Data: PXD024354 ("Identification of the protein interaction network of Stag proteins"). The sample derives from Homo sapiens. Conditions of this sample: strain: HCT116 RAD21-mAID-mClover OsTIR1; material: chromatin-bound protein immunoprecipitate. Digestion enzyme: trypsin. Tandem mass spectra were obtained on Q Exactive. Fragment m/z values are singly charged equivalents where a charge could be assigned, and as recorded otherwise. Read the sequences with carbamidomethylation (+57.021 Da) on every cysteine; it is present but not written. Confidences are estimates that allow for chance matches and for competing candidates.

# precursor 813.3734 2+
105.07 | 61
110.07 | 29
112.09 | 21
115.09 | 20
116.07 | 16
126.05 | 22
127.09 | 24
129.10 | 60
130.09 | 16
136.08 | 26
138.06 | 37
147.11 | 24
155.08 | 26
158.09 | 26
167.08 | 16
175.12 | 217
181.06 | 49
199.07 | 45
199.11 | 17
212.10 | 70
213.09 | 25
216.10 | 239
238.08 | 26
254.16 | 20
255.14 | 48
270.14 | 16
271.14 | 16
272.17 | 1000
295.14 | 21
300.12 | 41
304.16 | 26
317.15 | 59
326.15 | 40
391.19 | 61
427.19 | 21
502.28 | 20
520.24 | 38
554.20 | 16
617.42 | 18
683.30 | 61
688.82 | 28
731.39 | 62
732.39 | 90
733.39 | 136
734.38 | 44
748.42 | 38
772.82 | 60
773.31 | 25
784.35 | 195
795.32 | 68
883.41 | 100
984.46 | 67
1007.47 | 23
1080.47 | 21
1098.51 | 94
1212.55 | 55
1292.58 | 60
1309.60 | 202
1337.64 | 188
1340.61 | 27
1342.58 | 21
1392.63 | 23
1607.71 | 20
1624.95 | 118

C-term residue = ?
Residue: arginine (R).

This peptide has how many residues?
A total of 14 residues.

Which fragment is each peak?
y1+: 175.12
y2+: 304.16
y3+: 391.19
y4+: 520.24
y5+: 683.30
y6+: 784.35
y7+: 883.41
y8+: 984.46
y9+: 1098.51
y10+: 1212.55
y11+: 1309.60
b2+: 216.10
b3+: 317.15
y1-NH3+: 158.09
y11-NH3+: 1292.58
y12-H2O+: 1392.63
b2-NH3+: 199.07
b3-NH3+: 300.12
int PNN: 326.15
int TPNN: 427.19
imm. R-NH3: 112.09
imm. Y: 136.08

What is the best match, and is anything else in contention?
SQTPNNTVTYESER
Assignment confidence: 0.99

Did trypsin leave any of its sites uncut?
Count: 0.